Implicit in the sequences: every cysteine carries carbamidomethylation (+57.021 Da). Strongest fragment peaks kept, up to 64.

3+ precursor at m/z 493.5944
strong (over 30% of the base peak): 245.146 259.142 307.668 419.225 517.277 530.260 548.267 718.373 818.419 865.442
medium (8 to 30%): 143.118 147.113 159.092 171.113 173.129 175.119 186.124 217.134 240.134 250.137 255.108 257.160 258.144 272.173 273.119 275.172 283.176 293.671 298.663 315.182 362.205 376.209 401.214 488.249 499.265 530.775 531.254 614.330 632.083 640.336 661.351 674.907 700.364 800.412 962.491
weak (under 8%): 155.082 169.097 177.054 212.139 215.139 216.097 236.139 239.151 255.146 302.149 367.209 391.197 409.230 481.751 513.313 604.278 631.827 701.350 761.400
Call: GKFSPPFGLEGSQK (confidence 99%)
Modifications: none
Formula: C68H103N17O20
Bond coverage: 10 of 13
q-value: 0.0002
Protein match: Jacalin-related lectin 36 (JAL36, Q9LIF8)
Organism: Arabidopsis thaliana
Order not shown by the fragments: G1-K2, F3-P5
What each peak is: y1+ = 147.113, y2+ = 275.172, y3+ = 362.205, y4+ = 419.225, y5+ = 548.267, y6+ = 661.351, y7+ = 718.373, y8+ = 865.442, y9+ = 962.491, y9++ = 481.751, b2+ = 186.124, b5+ = 517.277, b5++ = 259.142, b6+ = 614.330, b6++ = 307.668, b7+ = 761.400, b8+ = 818.419, b10++ = 530.775, y2-H2O+ = 257.160, y2-NH3+ = 258.144, y4-H2O+ = 401.214, y5-H2O+ = 530.260, y7-H2O+ = 700.364, y7-NH3+ = 701.350, b2-NH3+ = 169.097, b3-H2O+ = 315.182, b5-H2O+ = 499.265, b5-H2O++ = 250.137, b6-H2O++ = 298.663, b8-H2O+ = 800.412, int(GL-CO) = 143.118, int(GL) = 171.113, int(SQ) = 216.097, int(GSQ-H2O) = 255.108, int(GSQ) = 273.119, int(PFG) = 302.149

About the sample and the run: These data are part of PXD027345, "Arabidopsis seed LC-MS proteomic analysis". The sample material stems from Arabidopsis thaliana. Proteolytic enzyme: trypsin. Fragmentation by HCD; spectra measured on Q Exactive HF.